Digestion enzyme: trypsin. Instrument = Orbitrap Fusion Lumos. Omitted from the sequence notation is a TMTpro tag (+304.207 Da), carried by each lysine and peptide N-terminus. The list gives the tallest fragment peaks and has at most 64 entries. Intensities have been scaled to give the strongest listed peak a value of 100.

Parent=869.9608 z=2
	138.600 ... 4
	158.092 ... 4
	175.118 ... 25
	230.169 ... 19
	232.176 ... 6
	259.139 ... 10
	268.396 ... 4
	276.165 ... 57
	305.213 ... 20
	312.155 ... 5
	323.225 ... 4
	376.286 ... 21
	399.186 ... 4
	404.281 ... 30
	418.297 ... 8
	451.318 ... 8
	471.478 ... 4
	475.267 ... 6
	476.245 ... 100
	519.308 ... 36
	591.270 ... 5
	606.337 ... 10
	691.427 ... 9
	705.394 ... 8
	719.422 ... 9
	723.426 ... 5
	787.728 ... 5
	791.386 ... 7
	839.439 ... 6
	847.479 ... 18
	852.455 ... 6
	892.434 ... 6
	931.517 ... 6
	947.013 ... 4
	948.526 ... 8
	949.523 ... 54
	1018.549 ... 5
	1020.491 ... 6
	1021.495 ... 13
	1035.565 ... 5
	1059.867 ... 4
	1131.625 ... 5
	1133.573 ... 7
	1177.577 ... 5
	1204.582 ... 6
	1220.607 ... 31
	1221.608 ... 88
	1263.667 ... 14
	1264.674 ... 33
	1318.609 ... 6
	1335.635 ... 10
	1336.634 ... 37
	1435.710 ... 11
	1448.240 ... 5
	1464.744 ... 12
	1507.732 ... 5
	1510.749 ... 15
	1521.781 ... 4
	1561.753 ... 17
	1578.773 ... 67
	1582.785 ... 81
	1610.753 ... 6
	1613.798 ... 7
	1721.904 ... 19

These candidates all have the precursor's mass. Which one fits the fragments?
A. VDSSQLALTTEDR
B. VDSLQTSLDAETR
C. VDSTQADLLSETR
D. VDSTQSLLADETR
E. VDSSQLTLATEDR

Final answer: B, VDSLQTSLDAETR.

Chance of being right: 99%
Marked peaks: 158.092 y1-NH3, 175.118 y1, 259.139 y2-NH3, 276.165 y2, 305.213 whole tag, 376.286 a1, 404.281 b1, 476.245 y4, 519.308 b2, 591.270 y5, 606.337 b3, 691.427 a4, 719.422 b4, 791.386 y7, 847.479 b5, 892.434 y8, 948.526 b6, 1020.491 y9, 1035.565 b7, 1131.625 b8-NH3, 1133.573 y10, 1220.607 y11, 1263.667 b9, 1318.609 y12-NH3, 1335.635 y12